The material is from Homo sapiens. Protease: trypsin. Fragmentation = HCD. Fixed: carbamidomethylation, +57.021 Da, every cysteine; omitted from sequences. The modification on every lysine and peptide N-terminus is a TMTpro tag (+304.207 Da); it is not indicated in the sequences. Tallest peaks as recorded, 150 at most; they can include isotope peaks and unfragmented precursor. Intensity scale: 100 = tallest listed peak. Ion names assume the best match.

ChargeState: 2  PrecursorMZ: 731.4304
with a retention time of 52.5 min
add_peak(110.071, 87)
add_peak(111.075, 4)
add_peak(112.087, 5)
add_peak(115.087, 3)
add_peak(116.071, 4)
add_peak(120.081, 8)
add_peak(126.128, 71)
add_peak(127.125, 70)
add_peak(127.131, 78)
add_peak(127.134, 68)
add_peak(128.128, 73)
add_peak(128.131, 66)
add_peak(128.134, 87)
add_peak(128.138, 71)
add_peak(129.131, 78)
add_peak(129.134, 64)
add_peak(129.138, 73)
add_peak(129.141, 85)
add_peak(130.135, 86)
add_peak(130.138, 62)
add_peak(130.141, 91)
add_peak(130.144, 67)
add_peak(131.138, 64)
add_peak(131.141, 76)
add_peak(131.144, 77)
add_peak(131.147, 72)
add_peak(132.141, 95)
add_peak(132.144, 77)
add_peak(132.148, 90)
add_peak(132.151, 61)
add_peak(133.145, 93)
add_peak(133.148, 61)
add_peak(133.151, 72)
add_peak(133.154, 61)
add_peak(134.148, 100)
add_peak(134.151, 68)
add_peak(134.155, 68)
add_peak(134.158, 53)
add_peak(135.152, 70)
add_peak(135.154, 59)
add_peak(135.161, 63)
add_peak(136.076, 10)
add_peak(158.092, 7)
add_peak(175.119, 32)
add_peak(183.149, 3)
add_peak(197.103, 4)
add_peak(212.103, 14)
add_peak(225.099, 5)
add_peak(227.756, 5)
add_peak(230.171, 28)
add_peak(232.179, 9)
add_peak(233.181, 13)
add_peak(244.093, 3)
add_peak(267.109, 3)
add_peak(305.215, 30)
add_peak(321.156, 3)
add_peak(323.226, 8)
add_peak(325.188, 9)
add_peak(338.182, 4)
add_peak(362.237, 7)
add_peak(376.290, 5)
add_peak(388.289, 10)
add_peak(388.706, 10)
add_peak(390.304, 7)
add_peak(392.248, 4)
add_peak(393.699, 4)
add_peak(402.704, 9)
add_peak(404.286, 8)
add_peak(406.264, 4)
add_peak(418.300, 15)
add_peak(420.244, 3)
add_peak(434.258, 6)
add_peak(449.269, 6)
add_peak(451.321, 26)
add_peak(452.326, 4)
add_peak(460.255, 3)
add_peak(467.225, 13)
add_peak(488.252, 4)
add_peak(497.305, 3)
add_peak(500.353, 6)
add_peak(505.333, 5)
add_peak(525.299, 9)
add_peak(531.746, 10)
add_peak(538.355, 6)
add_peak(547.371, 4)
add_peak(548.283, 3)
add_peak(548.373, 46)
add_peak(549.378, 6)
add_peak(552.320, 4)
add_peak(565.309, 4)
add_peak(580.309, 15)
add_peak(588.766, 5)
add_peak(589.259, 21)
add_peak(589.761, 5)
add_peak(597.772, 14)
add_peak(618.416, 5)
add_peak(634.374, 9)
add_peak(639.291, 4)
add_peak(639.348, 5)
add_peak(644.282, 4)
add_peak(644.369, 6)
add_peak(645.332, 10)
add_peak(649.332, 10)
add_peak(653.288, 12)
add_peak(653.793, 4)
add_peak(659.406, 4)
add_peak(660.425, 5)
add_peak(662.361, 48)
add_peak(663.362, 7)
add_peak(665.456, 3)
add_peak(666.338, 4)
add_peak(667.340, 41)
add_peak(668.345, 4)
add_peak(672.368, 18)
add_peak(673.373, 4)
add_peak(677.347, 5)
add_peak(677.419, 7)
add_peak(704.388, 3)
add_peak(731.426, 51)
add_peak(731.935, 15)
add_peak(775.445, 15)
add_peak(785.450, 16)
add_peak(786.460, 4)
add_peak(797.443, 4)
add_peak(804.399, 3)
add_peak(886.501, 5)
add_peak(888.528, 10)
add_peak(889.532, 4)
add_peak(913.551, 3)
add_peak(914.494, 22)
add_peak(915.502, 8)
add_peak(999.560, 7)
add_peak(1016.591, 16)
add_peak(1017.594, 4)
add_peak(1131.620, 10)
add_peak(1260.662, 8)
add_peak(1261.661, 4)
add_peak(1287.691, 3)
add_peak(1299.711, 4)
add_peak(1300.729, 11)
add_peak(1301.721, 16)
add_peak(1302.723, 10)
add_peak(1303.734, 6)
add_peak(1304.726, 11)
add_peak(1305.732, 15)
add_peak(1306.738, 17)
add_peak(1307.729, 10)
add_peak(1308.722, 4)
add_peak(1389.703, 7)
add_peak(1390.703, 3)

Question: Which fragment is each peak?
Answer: 451.32 (y1 +K), 548.37 (y2 +P), 677.42 (y3 +E), 362.24 (b1 +G), 525.30 (b2 +Y), 672.37 (b3 +F), 785.45 (b4 +L), 914.49 (b5 +E), 659.41 (y3-H2O), 497.31 (a2), 644.37 (a3), 886.50 (a5), 120.08 (Imm-F), 136.08 (Imm-Y), 305.22 (tag ion), 126.13 (tag reporter), 127.13 (tag reporter), 127.13 (tag reporter), 127.13 (tag reporter), 128.13 (tag reporter), 128.13 (tag reporter), 128.13 (tag reporter), 128.14 (tag reporter), 129.13 (tag reporter), 129.13 (tag reporter), 129.14 (tag reporter), 129.14 (tag reporter), 130.14 (tag reporter), 130.14 (tag reporter), 130.14 (tag reporter), 130.14 (tag reporter), 131.14 (tag reporter), 131.14 (tag reporter), 131.14 (tag reporter), 131.15 (tag reporter), 132.14 (tag reporter), 132.14 (tag reporter), 132.15 (tag reporter), 132.15 (tag reporter), 133.15 (tag reporter), 133.15 (tag reporter), 133.15 (tag reporter), 133.15 (tag reporter), 134.15 (tag reporter), 134.15 (tag reporter), 134.16 (tag reporter), 134.16 (tag reporter), 135.15 (tag reporter), 135.15 (tag reporter), 135.16 (tag reporter), 452.33 (y1+i), 549.38 (y2+i), 673.37 (b3+i), 786.46 (b4+i), 915.50 (b5+i)

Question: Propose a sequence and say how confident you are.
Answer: GYFLEPK
Confidence in the match: probable

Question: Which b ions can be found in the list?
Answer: b1, b2, b3, b4 and b5.

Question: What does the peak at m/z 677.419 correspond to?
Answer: The m/z 677.419 peak is y3, meaning the last 3 residues (EPK), charge 1+.

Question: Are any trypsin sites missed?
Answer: No, none.

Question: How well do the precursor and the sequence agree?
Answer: Compared with the calculated m/z (731.4335), the error amounts to -4.2 ppm.